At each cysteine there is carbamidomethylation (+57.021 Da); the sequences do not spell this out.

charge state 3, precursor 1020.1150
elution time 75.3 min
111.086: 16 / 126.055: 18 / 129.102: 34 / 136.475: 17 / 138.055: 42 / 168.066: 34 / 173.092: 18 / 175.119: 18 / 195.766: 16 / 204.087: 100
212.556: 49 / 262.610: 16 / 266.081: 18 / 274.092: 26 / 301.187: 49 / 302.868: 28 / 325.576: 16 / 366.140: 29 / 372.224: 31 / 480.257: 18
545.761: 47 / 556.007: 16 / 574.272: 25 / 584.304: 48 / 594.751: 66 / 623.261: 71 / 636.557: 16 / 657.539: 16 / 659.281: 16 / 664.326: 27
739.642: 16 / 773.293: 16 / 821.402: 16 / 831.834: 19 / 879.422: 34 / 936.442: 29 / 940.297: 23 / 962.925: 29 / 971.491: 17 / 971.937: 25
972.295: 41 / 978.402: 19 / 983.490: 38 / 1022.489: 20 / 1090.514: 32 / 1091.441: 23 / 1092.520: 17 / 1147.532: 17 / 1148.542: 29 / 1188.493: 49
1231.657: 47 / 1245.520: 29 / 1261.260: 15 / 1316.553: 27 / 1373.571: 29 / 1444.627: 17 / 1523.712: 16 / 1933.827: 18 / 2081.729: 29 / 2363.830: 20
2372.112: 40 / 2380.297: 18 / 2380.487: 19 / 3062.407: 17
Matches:
1) LGAGAGAGGSAGGVGATGGAGCAGAGPGGPES(ph)PDAGPK, very likely, 90%
Modified residues: phosphorylation on S32
Calculated mass: 3057.3248 Da
Precursor mass error: -0.5 ppm
Matched intensity: 39%
Source protein: Metabotropic glutamate receptor 5 (GRM5, P41594)
Location: 961-998
Measured neutral mass: 3057.323 Da
Order taken from the database: L1-V14, G15-A23, G28-S32, P33-D34, G36-K38
Interpreted peaks:
| m/z | ion |
|---|---|
| 301.187 | y3 +GPK |
| 372.224 | y4 +A |
| 584.304 | y6 +PD |
| 1091.441 | y11 |
| 1188.493 | y12 +P |
| 594.751 | y12 2+ |
| 1245.520 | y13 +G |
| 623.261 | y13 2+ |
| 1316.553 | y14 +A |
| 1373.571 | y15 +G |
| 983.490 | b14 |
| 129.102 | y1-H2O |
| 879.422 | y9-H3PO4 |
| 936.442 | y10-H3PO4 |
| 1090.514 | y12-H3PO4 |
| 545.761 | y12-H3PO4 2+ |
| 1147.532 | y13-H3PO4 |
| 574.272 | y13-H3PO4 2+ |
| 480.257 | b7-H2O |

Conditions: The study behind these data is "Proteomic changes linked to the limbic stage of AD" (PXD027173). Species sampled: Homo sapiens. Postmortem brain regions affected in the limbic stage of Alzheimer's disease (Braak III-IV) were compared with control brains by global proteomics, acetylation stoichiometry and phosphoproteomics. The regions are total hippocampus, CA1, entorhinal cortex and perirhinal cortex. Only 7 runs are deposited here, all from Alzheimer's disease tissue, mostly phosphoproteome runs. Sample details: material: brain tissue, entorhinal cortex; clinical group: Alzheimer's disease (Braak stage III-IV); extract: Fe(III)-IMAC phosphopeptide enrichment. Protease: trypsin. Recorded with HCD fragmentation (instrument: Q Exactive HF).